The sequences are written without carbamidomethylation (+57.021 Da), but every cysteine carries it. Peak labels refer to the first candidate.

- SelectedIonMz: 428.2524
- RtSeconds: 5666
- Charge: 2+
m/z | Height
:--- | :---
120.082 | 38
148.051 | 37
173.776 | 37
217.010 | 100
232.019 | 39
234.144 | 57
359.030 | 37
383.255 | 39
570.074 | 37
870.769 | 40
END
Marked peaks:
| m/z | ion |
|---|---|
| 234.14 | y2 |
| 120.08 | imm(F) |
Assignment: LTFLFSK
Match confidence: tentative, 60%

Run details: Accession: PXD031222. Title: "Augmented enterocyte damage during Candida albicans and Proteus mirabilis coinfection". The study's record names Candida albicans and Proteus mirabilis HI4320. Experimental condition: strain: HI4320; medium: KBM cell culture medium; treatment: none (unconditioned medium); time: 5 h. Enzyme: trypsin. Mass spectrometer: Q Exactive HF.